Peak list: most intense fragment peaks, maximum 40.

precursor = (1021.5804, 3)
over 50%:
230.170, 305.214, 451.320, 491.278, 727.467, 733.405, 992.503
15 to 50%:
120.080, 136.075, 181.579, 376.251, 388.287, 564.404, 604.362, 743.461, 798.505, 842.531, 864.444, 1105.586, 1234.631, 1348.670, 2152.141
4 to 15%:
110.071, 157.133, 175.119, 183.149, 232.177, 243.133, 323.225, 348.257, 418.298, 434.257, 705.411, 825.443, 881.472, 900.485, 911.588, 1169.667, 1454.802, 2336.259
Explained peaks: 451.320 y1, 564.404 y2, 727.467 y3, 798.505 y4, 911.588 y5, 1169.667 y7, 376.251 b1, 491.278 b2, 604.362 b3, 733.405 b4, 864.444 b5, 992.503 b6, 1105.586 b7, 1234.631 b8, 1348.670 b9, 2152.141 b13, 2336.259 b15, 348.257 a1, 705.411 a4, 243.133 LE internal, 136.075 imm. Y, 305.214 cleaved tag
First choice: (+304.21)-ADLEMQIENLK(+304.21)EELAYLK(+304.21)
Conf.: 0.99
Mods: a TMTpro tag on the N-terminus, a TMTpro tag on K11 and a TMTpro tag on K18
Share of listed intensity explained: 73%
Bond coverage: 15 of 17
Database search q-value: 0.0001
Precursor neutral mass: 3061.719 Da

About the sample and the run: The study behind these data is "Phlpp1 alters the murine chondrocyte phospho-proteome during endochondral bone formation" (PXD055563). This sample is of Mus musculus origin. The sample: material: chondrocytes; extract: total protein (unenriched); fraction: 08. The proteins were cleaved with trypsin. Mass spectrometer: Orbitrap Fusion Lumos.